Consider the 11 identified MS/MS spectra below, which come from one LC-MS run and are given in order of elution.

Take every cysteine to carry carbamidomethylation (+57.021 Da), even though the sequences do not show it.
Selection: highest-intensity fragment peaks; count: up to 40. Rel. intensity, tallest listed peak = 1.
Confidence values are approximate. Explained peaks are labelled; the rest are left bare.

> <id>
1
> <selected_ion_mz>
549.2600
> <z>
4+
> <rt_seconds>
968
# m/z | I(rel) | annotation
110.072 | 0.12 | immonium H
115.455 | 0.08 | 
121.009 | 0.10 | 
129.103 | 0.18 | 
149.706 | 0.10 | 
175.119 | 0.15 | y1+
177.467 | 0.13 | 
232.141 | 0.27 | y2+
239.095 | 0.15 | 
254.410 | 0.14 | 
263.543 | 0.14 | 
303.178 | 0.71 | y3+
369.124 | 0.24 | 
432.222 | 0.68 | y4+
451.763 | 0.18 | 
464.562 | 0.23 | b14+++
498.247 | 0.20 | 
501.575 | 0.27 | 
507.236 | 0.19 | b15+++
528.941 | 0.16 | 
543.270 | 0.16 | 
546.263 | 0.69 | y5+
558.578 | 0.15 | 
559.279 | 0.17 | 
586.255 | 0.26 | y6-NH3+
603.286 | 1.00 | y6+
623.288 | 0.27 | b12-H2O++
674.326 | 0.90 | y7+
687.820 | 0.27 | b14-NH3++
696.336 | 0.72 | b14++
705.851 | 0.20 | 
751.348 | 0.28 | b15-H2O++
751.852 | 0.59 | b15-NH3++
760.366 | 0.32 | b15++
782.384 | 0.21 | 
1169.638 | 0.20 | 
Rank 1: EAEKFGQGAHHAAGQAGNEAGR via the M+1 peak - 90%

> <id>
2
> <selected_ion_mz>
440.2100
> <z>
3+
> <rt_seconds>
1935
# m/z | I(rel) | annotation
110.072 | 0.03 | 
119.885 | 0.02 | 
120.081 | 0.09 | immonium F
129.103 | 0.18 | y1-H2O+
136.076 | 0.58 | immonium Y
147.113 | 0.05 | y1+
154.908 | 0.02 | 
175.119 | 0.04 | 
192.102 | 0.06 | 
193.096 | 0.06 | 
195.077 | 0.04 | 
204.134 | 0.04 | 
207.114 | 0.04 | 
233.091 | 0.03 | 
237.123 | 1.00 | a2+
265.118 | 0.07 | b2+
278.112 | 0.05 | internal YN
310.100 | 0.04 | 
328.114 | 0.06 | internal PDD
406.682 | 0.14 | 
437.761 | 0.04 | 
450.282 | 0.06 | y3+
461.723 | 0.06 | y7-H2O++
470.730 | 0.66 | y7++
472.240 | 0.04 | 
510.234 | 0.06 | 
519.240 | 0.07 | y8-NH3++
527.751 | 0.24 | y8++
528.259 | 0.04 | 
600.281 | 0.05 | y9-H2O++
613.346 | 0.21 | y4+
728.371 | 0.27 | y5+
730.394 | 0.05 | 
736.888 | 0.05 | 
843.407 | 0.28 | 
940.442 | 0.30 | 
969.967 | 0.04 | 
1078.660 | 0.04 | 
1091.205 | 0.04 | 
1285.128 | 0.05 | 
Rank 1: TYNPDDYFRK - 90%

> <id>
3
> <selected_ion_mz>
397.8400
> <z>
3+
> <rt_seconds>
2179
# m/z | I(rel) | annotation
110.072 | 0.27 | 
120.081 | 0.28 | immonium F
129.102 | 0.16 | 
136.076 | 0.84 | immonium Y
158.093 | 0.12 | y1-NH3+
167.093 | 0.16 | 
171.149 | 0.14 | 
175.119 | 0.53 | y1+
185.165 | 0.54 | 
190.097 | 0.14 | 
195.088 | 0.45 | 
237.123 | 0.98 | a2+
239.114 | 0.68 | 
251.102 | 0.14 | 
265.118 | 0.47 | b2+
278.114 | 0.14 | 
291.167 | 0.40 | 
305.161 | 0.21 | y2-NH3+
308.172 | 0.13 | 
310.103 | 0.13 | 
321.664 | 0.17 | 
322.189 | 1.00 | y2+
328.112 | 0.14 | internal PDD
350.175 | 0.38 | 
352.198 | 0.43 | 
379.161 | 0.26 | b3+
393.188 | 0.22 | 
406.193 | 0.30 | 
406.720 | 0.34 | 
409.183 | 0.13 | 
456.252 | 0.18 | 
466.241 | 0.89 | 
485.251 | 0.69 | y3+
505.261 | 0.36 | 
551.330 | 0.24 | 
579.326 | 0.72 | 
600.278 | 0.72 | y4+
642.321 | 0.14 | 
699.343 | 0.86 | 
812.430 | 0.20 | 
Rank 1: TYNPDDYFR via the M+1 peak - 85% or TYN[Deamidated]PDDYFR - 5%
A deamidated peptide is hard to tell from a heavier isotope of the unmodified one.

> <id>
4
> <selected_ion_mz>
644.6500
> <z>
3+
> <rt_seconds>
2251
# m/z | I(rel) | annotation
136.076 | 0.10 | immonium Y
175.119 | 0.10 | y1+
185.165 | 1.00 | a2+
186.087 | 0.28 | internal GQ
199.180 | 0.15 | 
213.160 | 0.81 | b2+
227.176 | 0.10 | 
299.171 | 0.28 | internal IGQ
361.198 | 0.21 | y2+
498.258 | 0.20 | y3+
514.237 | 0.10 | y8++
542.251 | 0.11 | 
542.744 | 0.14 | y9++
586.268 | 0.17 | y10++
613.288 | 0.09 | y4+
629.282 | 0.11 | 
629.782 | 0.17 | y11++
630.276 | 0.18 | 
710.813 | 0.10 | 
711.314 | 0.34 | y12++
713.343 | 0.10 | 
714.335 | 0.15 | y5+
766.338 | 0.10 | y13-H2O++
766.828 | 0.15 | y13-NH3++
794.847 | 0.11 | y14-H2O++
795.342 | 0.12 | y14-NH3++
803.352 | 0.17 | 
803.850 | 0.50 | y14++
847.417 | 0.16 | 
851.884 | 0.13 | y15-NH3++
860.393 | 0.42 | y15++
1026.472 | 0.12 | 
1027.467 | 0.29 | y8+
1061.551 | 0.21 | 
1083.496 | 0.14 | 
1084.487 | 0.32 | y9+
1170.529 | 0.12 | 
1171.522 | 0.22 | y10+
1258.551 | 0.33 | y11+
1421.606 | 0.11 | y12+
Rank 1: IVIGQYSSGPSETN[Deamidated]HWR - 99%

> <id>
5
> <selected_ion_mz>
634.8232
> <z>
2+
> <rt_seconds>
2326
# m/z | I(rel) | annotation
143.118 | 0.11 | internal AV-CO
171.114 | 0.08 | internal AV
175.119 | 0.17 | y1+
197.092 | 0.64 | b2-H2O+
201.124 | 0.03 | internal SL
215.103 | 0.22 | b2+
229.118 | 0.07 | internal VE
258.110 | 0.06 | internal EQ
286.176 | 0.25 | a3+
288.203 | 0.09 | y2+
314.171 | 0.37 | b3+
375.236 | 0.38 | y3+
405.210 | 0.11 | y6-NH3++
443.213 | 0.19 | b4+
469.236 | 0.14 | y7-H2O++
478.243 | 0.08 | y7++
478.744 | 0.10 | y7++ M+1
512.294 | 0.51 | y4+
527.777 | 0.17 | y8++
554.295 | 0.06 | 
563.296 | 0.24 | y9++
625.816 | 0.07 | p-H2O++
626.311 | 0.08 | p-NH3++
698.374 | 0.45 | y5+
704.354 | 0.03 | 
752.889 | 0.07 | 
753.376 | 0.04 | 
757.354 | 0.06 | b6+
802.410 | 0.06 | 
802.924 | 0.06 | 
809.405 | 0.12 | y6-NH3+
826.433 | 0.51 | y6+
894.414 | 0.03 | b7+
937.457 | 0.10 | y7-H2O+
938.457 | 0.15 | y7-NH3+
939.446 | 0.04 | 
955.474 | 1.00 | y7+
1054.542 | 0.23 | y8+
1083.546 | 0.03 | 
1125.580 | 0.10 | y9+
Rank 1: [Acetyl]-TAVEQWHSLR - 99%

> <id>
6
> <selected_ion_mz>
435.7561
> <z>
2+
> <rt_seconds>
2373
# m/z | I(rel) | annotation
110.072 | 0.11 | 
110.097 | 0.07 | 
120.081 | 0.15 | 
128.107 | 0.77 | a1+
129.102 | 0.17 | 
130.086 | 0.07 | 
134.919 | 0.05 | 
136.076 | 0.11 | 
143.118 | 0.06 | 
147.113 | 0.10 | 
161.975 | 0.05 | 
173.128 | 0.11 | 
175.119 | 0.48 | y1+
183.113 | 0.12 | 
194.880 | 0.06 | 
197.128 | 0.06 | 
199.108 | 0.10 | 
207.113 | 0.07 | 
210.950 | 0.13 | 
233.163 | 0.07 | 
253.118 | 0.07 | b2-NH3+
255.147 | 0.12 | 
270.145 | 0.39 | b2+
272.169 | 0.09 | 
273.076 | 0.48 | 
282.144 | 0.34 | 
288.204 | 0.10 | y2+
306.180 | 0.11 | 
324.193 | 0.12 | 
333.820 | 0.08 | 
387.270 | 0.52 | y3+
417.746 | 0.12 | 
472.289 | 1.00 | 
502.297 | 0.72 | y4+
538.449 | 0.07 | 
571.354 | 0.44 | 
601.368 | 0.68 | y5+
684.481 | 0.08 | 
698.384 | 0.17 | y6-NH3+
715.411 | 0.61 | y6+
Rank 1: [Acetyl]-LNVDVIR - 99%

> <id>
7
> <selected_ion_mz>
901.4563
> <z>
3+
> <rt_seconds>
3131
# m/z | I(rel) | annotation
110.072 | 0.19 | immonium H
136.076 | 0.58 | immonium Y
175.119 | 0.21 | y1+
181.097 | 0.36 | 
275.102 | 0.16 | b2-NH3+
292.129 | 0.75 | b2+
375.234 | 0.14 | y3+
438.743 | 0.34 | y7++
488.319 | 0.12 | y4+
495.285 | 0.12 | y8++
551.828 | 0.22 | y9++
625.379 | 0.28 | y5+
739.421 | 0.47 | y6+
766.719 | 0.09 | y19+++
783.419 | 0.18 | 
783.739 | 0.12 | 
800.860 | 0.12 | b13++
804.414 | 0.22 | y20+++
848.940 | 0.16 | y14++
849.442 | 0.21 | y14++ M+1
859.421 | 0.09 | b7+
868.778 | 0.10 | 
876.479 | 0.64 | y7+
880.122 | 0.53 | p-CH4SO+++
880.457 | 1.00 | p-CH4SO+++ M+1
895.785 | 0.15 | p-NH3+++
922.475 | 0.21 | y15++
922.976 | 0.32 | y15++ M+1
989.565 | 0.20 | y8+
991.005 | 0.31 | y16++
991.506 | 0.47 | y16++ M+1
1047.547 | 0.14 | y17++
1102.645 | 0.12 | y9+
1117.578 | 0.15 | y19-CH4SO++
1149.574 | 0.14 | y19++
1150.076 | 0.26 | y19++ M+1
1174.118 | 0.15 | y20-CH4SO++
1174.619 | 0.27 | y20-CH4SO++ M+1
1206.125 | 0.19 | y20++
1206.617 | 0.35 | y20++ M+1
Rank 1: YQLGM[Oxidation]LHFSTQYDLLHNHLTVR - 99%

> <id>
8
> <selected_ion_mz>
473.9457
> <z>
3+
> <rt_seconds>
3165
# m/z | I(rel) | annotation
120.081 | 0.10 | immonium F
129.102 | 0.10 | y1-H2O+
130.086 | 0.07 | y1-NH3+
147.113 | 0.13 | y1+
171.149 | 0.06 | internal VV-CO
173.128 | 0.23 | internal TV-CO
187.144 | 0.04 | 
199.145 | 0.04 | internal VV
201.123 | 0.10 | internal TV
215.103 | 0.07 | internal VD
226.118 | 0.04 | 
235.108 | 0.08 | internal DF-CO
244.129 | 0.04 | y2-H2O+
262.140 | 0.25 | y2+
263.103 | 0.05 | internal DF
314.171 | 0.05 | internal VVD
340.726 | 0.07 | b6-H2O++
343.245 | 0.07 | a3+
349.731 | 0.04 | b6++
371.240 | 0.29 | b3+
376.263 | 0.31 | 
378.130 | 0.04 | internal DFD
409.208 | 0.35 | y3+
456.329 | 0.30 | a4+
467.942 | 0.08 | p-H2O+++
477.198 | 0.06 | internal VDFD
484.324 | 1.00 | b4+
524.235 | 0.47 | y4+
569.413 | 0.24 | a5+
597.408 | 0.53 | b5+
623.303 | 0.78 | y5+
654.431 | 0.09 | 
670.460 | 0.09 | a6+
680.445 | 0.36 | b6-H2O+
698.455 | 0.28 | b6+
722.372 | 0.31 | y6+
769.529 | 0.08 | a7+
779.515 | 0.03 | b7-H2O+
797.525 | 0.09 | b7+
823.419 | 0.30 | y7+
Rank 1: RTLLLTVVDFDK - 99%

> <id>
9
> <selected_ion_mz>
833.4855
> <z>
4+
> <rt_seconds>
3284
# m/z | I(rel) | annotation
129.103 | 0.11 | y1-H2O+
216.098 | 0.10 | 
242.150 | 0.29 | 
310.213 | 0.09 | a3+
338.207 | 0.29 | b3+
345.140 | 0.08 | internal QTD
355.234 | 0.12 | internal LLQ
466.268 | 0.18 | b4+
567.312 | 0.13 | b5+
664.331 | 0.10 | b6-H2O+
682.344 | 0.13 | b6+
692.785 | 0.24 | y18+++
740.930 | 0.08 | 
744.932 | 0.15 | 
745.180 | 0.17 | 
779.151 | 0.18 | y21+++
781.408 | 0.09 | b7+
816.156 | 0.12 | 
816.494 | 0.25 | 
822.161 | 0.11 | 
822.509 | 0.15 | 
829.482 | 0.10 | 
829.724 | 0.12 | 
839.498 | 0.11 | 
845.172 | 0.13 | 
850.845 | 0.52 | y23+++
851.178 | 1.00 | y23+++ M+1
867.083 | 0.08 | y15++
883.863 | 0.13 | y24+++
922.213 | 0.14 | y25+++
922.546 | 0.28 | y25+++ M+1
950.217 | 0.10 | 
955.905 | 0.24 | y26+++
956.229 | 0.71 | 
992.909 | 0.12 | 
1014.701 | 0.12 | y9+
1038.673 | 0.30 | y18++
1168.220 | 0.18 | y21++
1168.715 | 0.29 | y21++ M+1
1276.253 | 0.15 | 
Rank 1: [Gln->pyro-Glu]-QLLQTDVSQGSDPFVKIQLVHGLKLVKTKK - 90%

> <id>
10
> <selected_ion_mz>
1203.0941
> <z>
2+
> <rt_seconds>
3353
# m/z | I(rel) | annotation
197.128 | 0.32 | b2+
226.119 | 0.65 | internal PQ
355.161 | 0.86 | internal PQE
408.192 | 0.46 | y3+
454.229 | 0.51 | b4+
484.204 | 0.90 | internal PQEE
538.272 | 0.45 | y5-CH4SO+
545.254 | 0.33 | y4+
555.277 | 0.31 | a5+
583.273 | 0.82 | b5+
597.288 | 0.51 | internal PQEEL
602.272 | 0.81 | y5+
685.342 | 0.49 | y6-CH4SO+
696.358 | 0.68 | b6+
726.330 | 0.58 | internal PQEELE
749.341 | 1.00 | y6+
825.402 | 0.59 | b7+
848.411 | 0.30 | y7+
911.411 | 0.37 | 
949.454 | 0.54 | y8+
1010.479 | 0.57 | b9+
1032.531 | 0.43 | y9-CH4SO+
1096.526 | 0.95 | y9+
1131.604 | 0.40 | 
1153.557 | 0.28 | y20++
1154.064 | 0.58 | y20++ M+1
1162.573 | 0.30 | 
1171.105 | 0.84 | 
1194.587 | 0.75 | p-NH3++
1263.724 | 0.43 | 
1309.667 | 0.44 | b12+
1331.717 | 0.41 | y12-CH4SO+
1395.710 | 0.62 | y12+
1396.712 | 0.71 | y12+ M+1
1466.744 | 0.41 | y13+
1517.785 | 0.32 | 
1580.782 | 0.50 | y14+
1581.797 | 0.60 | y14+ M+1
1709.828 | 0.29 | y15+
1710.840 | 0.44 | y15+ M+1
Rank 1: VPQEELENASLVFTVFGHNM[Oxidation]K - 99%

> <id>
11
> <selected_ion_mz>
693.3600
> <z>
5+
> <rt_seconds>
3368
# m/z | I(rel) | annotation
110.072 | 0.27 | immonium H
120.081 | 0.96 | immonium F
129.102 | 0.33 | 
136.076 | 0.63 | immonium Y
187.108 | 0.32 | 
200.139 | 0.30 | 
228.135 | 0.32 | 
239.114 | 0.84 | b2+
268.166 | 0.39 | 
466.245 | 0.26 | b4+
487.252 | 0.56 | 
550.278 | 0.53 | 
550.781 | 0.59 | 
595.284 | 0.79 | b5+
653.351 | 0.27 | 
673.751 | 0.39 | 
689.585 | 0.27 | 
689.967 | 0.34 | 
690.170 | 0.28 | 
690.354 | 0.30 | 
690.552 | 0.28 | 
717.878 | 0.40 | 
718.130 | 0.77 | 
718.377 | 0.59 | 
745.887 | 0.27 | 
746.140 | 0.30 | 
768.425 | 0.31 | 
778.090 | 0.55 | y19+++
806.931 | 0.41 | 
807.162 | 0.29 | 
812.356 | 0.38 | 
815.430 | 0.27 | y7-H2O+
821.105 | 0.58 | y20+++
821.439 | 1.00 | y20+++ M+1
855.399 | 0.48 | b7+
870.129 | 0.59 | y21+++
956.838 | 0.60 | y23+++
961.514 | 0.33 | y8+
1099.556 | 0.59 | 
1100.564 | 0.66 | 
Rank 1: THNLEPYFESFINNLRRRVDQLKSDQSR - 90%

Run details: Taxonomy: Homo sapiens. Protease: trypsin. Dissociation method: HCD.